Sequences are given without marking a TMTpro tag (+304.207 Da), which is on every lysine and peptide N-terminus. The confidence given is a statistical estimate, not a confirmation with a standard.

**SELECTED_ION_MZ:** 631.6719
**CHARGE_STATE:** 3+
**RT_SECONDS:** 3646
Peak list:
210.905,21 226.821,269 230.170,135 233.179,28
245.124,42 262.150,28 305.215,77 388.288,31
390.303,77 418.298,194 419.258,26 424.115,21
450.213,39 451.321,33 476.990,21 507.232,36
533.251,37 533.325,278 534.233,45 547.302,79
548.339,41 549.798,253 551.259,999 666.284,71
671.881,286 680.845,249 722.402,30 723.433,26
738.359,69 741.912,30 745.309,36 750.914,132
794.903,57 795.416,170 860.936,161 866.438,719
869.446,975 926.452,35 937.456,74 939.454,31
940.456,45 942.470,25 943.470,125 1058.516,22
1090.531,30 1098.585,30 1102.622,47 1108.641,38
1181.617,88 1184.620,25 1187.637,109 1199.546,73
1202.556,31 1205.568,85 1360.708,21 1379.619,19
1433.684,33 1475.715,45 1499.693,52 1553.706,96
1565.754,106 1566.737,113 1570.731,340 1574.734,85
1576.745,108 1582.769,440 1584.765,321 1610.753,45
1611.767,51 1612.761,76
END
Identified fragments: 262.150: y2, 450.213: y4, 551.259: y5, 666.284: y6, 1098.585: y7, 549.798: y7++, 680.845: y9++, 1475.715: y10, 738.359: y10++, 418.298: b1, 533.325: b2, 795.416: b4, 671.881: b6++, 722.402: b7++, 750.914: b8++, 245.124: y2-NH3, 533.251: y5-H2O, 534.233: y5-NH3, 741.912: b8-H2O++, 390.303: a1, 305.215: intact tag
Candidate peptides:
1. LDFDKDTGMSR (very high, 99%)
Mods: only the fixed ones; Elemental formula: C69[13C]14H135N17[15N]4O26S; Calculated mass: 1891.9959 Da; Share of listed intensity explained: 37%; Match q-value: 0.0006; Taxon: Bdellovibrio bacteriovorus; Specificity: one end was not made by the enzyme

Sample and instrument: The peptides result from digestion with trypsin. Data acquired on Orbitrap Fusion Lumos.